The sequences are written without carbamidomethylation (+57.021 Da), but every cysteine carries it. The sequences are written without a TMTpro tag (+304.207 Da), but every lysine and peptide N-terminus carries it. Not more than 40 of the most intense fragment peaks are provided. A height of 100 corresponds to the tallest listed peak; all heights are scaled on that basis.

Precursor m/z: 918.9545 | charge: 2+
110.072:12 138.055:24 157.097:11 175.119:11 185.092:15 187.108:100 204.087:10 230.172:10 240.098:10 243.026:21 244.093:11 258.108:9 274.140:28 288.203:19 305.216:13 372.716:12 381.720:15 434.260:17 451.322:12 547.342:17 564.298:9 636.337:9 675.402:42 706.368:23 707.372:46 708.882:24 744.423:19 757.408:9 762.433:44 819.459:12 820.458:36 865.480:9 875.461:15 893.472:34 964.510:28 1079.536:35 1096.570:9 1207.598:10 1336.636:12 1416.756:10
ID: ELQSMADQEQVSPA (almost certain)
PTMs: only the fixed ones
Intensity explained: 59%
Bond coverage: 11 of 13
Protein: Pyrroline-5-carboxylate reductase 1, mitochondrial (PYCR1, P32322)
Protein positions: 267-280
Taxon: Homo sapiens
Neutral mass: 1835.894 Da
Termini: one end was not made by the enzyme
Fragment assignments: 187.108 is y2+, 762.433 is b4+, 675.402 is b3+, 1079.536 is b7+, 893.472 is b5+, 274.140 is y3+, 964.510 is b6+, 744.423 is b4-H2O+, 547.342 is b2+, 434.260 is b1+, 185.092 is int SP, 875.461 is b5-H2O+, 305.216 is whole tag, 1336.636 is b9+, 244.093 is int DQ, 157.097 is int SP-CO, 1207.598 is b8+, 240.098 is int QE-H2O, 865.480 is a5+, 258.108 is int QE

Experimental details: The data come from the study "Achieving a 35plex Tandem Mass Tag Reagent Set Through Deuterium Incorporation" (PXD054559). The origin of the sample is Homo sapiens. Sample details: material: cells. The peptides come from proteins digested with trypsin. Ion dissociation was performed by HCD.